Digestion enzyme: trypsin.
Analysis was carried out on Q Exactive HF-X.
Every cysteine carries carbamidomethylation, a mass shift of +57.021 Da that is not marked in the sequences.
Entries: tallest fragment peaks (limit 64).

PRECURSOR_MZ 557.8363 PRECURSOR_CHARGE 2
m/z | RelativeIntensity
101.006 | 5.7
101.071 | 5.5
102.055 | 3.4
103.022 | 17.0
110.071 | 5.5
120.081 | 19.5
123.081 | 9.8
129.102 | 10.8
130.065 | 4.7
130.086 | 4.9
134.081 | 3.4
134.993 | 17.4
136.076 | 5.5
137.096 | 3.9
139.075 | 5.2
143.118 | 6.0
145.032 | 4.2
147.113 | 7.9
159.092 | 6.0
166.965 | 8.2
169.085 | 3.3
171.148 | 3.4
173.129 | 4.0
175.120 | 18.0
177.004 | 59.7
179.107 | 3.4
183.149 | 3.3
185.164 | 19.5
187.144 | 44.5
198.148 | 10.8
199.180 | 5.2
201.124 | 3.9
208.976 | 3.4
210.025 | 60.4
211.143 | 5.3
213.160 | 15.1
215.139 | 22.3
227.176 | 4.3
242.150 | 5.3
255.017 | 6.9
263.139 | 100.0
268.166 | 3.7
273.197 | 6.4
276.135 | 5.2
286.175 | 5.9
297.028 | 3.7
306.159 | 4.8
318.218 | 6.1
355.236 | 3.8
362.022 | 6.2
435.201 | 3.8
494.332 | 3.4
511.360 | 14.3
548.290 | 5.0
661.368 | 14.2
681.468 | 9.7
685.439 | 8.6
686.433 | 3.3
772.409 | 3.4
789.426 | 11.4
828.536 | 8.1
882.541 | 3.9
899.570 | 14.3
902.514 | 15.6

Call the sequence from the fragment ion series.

With m/z 557.8363 and charge 2+, the precursor has a neutral mass of 1113.658 Da.

Stepping through the y ions from the C-terminus, beginning from water plus a proton (19.018):
y1 175.120: +156.102 = R
y2 306.159: +131.039 = M
y3 435.201: +129.042 = E
y4 548.290: +113.089 = L/I
y5 661.368: +113.078 = L/I
y6 789.426: +128.058 = Q
y7 902.514: +113.088 = L/I
Between the last y ion and the whole peptide (MH+): 212.15 = possibly L/I + V

Putting the steps together: <gap 212.15>LQLLEMR. This is not a full sequence. L stands for leucine or isoleucine, which have the same mass.

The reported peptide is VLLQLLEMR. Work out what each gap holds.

The gap of 212.15 is VL, calculated 212.152.
The whole peptide comes to 1113.658 Da, against 1113.658 measured.

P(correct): 0.99
Marked peaks: 101.071: imm. Q, 102.055: imm. E, 175.120: y1, 185.164: a2, 213.160: b2, 306.159: y2, 435.201: y3, 548.290: y4, 661.368: y5, 772.409: y6-17, 789.426: y6, 902.514: y7